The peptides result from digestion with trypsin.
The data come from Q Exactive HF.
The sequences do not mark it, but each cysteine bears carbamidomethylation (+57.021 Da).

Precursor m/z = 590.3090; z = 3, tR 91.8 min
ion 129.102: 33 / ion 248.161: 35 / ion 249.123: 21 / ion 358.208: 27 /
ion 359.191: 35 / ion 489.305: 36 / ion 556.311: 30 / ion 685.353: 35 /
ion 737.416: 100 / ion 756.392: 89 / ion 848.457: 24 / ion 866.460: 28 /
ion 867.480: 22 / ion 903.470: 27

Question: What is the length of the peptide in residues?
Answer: A total of 15 residues.

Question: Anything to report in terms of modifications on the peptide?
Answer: No reportable modification.

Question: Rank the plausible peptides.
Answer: KLNEAEAFETFLQTK
Confidence in the match: 99%

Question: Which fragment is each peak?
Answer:
y1-H2O	129.102
y2	248.161
int. TF	249.123
y3-H2O	358.208
y3-NH3	359.191
y4	489.305
b5	556.311
b6	685.353
y6	737.416
b7	756.392
y7-H2O	848.457
y7	866.460
b8	903.470

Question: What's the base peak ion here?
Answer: For m/z 737.416, the assignment is y6: the last 6 residues (TFLQTK), charge 1+.

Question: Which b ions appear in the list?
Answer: b5, b6, b7 and b8.

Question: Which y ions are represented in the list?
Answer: y2, y4, y6 and y7.